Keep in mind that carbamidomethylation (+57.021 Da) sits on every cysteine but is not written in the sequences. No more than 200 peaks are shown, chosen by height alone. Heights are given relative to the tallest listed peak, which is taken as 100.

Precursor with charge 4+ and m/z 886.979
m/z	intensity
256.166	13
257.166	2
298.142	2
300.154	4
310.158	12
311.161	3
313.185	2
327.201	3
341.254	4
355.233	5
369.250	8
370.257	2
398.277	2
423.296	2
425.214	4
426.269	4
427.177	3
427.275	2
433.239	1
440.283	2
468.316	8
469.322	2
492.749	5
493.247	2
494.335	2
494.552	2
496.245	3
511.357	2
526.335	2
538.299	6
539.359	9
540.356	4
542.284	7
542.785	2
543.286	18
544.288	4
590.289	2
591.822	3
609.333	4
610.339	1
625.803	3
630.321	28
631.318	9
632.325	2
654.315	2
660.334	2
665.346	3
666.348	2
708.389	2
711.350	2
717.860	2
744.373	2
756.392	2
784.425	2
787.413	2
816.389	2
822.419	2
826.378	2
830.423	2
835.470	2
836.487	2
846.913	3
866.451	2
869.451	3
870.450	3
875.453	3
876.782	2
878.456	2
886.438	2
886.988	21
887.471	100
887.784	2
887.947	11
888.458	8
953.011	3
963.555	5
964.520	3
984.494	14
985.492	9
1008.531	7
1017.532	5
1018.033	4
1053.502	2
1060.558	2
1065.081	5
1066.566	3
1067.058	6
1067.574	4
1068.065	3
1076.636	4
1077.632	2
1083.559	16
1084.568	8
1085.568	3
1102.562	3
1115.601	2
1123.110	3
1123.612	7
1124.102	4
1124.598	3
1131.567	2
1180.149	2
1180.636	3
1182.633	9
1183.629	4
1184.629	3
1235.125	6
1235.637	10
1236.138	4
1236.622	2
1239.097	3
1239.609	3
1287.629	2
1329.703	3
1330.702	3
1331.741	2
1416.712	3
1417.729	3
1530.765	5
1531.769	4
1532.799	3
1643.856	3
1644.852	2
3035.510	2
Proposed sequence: ALALVAPAGAQLPEAENTALLNSFVVK(+226.08)SPAEAR (weak, 40%)
Neutral mass: 3543.887 Da
Marked peaks: b3 (256.166); int PEA (298.142); int AQL (313.185); a4 (341.254); int ALVA (355.233); b4 (369.250); b4 M+1 (370.257); int PAGAQ (425.214); b5 (468.316); b5 M+1 (469.322); y7²⁺ (492.749); y7²⁺ M+1 (493.247); a6 (511.357); int PAGAQL (538.299); b6 (539.359); y8²⁺ (542.284); y8²⁺ M+1 (542.785); y5 (543.286); y5 M+1 (544.288); y9²⁺ (591.822); y6 (630.321); y10²⁺ (665.346); y13²⁺ (822.419); b11 (963.555); y7 (984.494); y7 M+1 (985.492); b12 (1076.636); b12 M+1 (1077.632); y8 (1083.559); y8 M+1 (1084.568); y8 M+2 (1085.568); y9 (1182.633); y9 M+1 (1183.629); y9 M+2 (1184.629); y21²⁺ (1235.125); y21²⁺ M+1 (1235.637); y21²⁺ M+2 (1236.138); y10 (1329.703); y10 M+1 (1330.702); y11 (1416.712); y12 (1530.765); y12 M+1 (1531.769); y13 (1643.856); y13 M+1 (1644.852)

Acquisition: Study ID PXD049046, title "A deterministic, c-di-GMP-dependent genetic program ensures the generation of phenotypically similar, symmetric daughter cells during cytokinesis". The sample was obtained from Myxococcus xanthus. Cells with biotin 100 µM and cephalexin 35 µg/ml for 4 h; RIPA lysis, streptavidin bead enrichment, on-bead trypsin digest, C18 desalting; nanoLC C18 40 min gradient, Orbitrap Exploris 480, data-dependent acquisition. The sample: material: cells; treatment: biotin 100 µM and cephalexin 35 µg/ml; time: 4 h; medium: 1% CTT liquid medium; extract: streptavidin enrichment of biotinylated proteins, on-bead tryptic digest. The proteins underwent trypsin digestion. Mass spectrometer Orbitrap Exploris 480, fragmentation HCD.